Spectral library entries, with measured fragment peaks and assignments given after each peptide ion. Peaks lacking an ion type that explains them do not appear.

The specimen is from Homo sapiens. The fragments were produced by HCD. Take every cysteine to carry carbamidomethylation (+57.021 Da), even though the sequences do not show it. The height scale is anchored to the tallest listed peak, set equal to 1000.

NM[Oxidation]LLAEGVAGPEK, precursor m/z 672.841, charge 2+
262.084, 1000 <b(2)>
857.430, 893 <y(9)>
970.514, 647 <y(10)>
1083.598, 565 <y(11)>
375.167, 526 <b(3)>
657.353, 309 <y(7)>
430.226, 305 <y(4)>
786.395, 290 <y(8)>
501.264, 282 <y(5)>
373.206, 142 <y(3)>
311.169, 131 <b(3)-CH4SO>
488.251, 105 <b(4)>
245.057, 100 <b(2)-NH3>
198.086, 95 <b(2)-CH4SO>
358.138, 89 <b(3)-NH3>
768.381, 65 <y(8)-H2O>
147.112, 57 <y(1)>
129.101, 52 <y(1)-H2O>
600.325, 47 <y(6)>
261.123, 40 <internal-M[Oxidation]L>
460.255, 39 <a(4)>
347.172, 33 <a(3)>
640.839, 33 <precursor-CH4SO++>
227.100, 32 <internal-PE>
233.128, 20 <internal-M[Oxidation]L-CO>
284.121, 19 <internal-GPE>
952.498, 19 <y(10)-H2O>
471.222, 18 <b(4)-NH3>
559.286, 18 <b(5)>
Assignment confidence: 99%